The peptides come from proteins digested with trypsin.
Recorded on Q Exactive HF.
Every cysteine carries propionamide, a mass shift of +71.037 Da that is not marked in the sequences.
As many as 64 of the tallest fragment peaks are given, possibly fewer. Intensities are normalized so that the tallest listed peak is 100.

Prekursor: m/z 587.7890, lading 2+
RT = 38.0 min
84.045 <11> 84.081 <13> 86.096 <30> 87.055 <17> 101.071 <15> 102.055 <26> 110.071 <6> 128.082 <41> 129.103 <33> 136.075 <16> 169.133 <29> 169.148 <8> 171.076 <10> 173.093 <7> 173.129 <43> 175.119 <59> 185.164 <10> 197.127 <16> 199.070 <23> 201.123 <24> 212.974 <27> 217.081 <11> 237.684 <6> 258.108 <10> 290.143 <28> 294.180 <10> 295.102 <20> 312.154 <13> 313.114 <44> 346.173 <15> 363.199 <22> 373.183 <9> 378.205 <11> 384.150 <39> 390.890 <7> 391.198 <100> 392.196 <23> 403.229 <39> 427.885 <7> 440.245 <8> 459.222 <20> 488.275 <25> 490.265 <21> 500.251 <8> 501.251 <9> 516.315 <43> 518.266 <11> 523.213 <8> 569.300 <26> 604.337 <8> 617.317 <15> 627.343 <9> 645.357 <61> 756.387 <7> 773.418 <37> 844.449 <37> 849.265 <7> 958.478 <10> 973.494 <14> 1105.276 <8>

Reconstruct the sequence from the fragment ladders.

Precursor record: m/z 587.7890 | charge 2+ | neutral mass 1173.563 Da.

The y-ion series, read from the C-terminus, with a start of 19.018 (water plus a proton):
y1 175.119: +156.101 = R
y2 290.143: +115.024 = D
y3 403.229: +113.086 = L/I
y4 516.315: +113.086 = L/I
y5 645.357: +129.042 = E
y6 773.418: +128.061 = Q
y7 844.449: +71.031 = A
y8 958.478: +114.029 = N
The whole peptide (MH+) lies 216.09 above the last y ion, matching tentatively D + T, or E + S, order unknown

Sequence with mass gaps: [216.09 Da]NAQELLDR. Read L as L or I.

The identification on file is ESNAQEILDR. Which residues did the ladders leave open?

ES weighs 216.075, for the gap of 216.09.
Total: 1173.563 Da calculated, 1173.563 Da from the precursor.

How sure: 99%
Peak assignments:
175.119: y1 +R
290.143: y2 +D
403.229: y3 +L
516.315: y4 +I
645.357: y5 +E
773.418: y6 +Q
844.449: y7 +A
958.478: y8 +N
217.081: b2 +ES
627.343: y5-H2O
756.387: y6-NH3
378.205: y6-H2O^2
199.070: b2-H2O
313.114: b3-H2O
384.150: b4-H2O
102.055: a1
258.108: int QE
84.045: imm E-H2O
86.096: imm L/I
87.055: imm N
101.071: imm Q